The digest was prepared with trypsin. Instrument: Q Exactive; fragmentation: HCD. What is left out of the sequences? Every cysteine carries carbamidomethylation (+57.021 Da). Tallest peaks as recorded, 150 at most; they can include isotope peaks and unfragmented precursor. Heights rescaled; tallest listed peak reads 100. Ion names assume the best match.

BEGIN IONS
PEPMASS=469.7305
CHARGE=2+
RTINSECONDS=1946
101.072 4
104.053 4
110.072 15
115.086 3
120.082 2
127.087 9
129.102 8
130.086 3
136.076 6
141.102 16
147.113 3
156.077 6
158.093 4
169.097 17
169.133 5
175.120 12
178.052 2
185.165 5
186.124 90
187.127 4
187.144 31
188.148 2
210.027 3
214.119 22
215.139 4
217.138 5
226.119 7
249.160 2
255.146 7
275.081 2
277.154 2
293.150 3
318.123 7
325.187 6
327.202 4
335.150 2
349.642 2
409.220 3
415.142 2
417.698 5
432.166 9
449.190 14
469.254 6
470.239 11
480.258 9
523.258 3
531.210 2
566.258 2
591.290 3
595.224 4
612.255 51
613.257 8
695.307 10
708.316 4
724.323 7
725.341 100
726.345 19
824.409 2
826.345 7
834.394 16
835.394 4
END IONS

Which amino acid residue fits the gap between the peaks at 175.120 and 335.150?
They sit 160.030 apart, and that matches cysteine (C) with carbamidomethylation (residue mass 160.031).

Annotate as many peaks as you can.
y1 +R	175.120
y2 +C	335.150
y3 +N	449.190
y4 +Y	612.255
y5 +L	725.341
y6 +V	824.409
b2 +NV	214.119
b3 +L	327.202
y1-NH3	158.093
y2-NH3	318.123
y3-NH3	432.166
y4-NH3	595.224
y5-NH3	708.316
a2	186.124
int. LY-CO	249.160
int. NC	275.081
int. LY	277.154
imm(Y)	136.076
a2 isotope	187.127
y4 isotope	613.257
y5 isotope	726.345

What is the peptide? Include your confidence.
NVLYNCR (0.99)

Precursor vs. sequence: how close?
The calculated value is m/z 469.7293, and the resulting error is +2.6 ppm.

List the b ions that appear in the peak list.
b2 and b3.

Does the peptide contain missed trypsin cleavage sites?
Missed cleavages: none.

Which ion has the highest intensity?
The peak at m/z 725.341 is y5: the last 5 residues (LYNCR), charge 1+.